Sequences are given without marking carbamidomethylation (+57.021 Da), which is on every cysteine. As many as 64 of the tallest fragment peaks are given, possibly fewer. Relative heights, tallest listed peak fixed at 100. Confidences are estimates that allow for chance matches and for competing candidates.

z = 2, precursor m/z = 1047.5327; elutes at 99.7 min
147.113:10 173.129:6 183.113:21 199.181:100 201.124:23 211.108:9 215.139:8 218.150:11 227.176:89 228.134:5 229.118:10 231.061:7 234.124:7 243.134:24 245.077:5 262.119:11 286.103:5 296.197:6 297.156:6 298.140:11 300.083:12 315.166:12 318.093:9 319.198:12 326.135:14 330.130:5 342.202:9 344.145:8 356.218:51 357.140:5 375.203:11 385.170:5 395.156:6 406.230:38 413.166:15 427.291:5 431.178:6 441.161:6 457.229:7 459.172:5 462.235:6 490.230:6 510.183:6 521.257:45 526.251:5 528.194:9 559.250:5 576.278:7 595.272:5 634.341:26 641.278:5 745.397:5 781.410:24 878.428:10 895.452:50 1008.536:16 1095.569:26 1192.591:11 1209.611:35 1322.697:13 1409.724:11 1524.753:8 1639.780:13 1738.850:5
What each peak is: 147.113 (y1), 218.150 (y2), 319.198 (y3), 406.230 (y4), 521.257 (y5), 634.341 (y6), 781.410 (y7), 895.452 (y8), 1008.536 (y9), 1095.569 (y10), 1209.611 (y11), 1322.697 (y12), 1409.724 (y13), 1524.753 (y14), 1639.780 (y15), 1738.850 (y16), 227.176 (b2), 356.218 (b3), 201.124 (y2-NH3), 878.428 (y8-NH3), 1192.591 (y11-NH3), 199.181 (a2), 211.108 (internal EV-H2O), 215.139 (internal LE-CO), 228.134 (internal LN), 229.118 (internal EV), 231.061 (internal DD), 234.124 (internal NF-CO), 243.134 (internal LE), 262.119 (internal NF), 297.156 (internal SLN-H2O), 300.083 (internal DDS-H2O), 315.166 (internal SLN), 318.093 (internal DDS), 326.135 (internal EVD-H2O), 330.130 (internal VDD), 342.202 (internal LEV), 344.145 (internal EVD), 375.203 (internal INF), 431.178 (internal DDSL), 457.229 (internal LEVD), 459.172 (internal EVDD), 462.235 (internal SINF), 490.230 (internal NFID)
Sequences that fit:
1. LLEVDDSLNSINFIDSTAK (very strong, 99%)
Calculated monoisotopic mass: 2093.0528 Da | Mass error: -0.9 ppm | Share of listed intensity explained: 85% | Peptide ends: one end was not made by the enzyme | Residues the ladder does not order: none

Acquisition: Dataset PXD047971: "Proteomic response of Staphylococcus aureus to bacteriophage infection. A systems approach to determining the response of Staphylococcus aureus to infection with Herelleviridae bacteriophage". Species sampled: Staphylococcus aureus. Cells were lysed with lysostaphin and deoxycholate, reduced with TCEP, alkylated with chloroacetamide, precipitated with chloroform-methanol, digested with trypsin and desalted on C18. Analysis was by nanoLC reversed-phase C18 on a Q Exactive HF-X with nano-ESI. Recorded for this sample: strain: SA191REV (sequence type 239); material: cells; medium: LB. enzyme=trypsin.